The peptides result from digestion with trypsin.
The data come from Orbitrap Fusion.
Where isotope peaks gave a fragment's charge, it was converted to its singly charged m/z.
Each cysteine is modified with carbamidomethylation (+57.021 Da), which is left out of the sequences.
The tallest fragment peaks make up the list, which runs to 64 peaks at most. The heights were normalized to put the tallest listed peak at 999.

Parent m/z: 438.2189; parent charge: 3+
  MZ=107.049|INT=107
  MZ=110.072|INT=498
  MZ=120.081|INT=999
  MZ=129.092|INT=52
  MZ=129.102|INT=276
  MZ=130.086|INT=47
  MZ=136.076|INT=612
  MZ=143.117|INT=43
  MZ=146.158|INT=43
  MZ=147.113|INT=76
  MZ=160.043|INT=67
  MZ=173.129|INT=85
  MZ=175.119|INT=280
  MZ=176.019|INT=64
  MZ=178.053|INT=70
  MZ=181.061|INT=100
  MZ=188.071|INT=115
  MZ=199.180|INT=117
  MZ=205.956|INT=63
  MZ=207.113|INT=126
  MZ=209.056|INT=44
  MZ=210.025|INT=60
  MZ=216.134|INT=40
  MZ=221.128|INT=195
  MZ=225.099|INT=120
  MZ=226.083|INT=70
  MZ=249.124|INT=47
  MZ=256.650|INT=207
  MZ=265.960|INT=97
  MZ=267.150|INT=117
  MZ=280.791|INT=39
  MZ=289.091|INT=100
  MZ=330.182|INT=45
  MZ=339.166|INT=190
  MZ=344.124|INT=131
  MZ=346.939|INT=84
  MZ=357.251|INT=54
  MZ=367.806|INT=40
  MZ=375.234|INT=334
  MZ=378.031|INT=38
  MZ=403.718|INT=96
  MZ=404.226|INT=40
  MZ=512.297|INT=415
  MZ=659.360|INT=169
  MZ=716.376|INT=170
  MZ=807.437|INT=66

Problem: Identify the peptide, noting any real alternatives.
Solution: QNYTFFHSLR (confidence 99%)

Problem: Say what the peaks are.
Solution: 110.072 imm. H, 120.081 imm. F, 136.076 imm. Y, 175.119 y1, 221.128 internal-TF-CO, 225.099 b2-H2O, 226.083 b2-NH3, 249.124 internal-TF, 256.650 y4^2, 330.182 y5^2, 375.234 y3, 403.718 y6^2, 512.297 y4, 659.360 y5

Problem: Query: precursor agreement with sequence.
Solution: The deviation from the calculated m/z of 438.2193 is -0.9 ppm.

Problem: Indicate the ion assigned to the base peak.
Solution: At m/z 120.081: imm. F, corresponding to the immonium ion of phenylalanine.

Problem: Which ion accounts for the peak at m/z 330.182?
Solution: The identity of the m/z 330.182 peak is y5^2: the last 5 residues (FHSLR), charge 2+.